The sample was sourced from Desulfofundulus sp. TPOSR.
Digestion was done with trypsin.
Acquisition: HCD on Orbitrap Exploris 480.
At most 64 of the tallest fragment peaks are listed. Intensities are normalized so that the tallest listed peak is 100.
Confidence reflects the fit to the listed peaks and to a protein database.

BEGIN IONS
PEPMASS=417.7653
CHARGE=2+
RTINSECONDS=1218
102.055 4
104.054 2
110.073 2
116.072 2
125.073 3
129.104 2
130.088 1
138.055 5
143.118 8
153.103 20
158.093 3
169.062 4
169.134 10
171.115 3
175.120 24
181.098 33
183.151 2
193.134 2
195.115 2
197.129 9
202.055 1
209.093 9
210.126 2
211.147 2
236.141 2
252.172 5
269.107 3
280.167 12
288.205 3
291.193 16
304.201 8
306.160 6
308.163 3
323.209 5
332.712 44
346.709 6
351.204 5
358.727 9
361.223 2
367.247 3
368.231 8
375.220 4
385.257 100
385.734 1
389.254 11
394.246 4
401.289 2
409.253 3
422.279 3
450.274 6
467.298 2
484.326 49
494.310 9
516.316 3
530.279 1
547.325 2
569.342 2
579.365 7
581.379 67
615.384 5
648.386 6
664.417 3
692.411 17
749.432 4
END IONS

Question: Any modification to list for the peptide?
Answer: Yes, it carries dehydration on T3.

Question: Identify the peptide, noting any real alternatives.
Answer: GLT[-18.0106]PVPIR 0.90

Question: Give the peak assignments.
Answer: 175.12 y1 | 288.21 y2 | 385.26 y3 | 484.33 y4 | 581.38 y5 | 291.19 y5++ | 664.42 y6 | 332.71 y6++ | 389.25 y7++ | 171.12 b2 | 351.20 b4 | 450.27 b5 | 547.33 b6 | 158.09 y1-NH3 | 367.25 y3-H2O | 368.23 y3-NH3 | 467.30 y4-NH3 | 153.10 b2-H2O | 236.14 b3-H2O | 143.12 a2 | 323.21 a4 | 422.28 a5 | 409.25 prec-NH3++ | 169.13 int. LT[-18.0106]-CO | 181.10 int. T[-18.0106]P | 183.15 int. PI-CO | 197.13 int. LT[-18.0106] | 211.15 int. PI | 280.17 int. T[-18.0106]PV

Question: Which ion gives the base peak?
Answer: Ion y3 is the peak at m/z 385.257: the last 3 residues (PIR), charge 1+.

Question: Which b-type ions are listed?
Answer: b2, b4, b5 and b6.

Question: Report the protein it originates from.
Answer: sulfate adenylyltransferase (sat, A0A6N7IR22, Desulfofundulus thermobenzoicus), residues 27 to 34; the same sequence is also encoded elsewhere (other genes: 1).